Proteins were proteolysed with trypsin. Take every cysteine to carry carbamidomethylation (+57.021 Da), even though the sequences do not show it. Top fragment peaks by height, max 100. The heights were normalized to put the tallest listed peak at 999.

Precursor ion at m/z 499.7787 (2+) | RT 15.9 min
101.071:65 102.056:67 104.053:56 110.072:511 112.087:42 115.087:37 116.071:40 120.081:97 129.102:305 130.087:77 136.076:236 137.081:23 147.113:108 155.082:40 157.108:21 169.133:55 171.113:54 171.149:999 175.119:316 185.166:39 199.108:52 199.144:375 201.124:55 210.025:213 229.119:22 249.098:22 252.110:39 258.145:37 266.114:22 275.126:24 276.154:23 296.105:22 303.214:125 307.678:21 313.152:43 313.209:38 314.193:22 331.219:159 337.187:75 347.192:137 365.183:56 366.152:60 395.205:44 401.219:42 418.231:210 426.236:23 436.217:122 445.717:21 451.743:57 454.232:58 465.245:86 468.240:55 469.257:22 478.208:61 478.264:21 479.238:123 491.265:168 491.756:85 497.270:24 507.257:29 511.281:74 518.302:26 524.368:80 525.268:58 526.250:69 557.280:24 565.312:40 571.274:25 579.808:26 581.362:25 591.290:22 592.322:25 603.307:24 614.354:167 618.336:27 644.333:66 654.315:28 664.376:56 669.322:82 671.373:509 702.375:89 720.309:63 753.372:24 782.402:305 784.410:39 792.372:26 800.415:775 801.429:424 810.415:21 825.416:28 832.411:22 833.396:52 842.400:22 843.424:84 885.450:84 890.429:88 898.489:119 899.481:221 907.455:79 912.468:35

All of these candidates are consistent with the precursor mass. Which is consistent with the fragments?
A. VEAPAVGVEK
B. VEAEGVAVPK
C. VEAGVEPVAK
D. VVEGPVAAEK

Choice D, VVEGPVAAEK. Matched b and y ions stand at 5 for A, 3 for B, 3 for C and 10 for D.

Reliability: 99%
Peak annotations: y(1) (147.113); y(2) (276.154); y(3) (347.192); y(4) (418.231); y(6) (614.354); y(6)++ (307.678); y(7) (671.373); y(8) (800.415); y(9) (899.481); b(2) (199.144); y(1)-H2O (129.102); y(1)-NH3 (130.087); y(2)-H2O (258.145); y(8)-H2O (782.402); a(2) (171.149); p-NH3++ (491.265); internal GP (155.082); internal VA (171.113); internal VE-CO (201.124); internal VE (229.119); imm. E (102.056)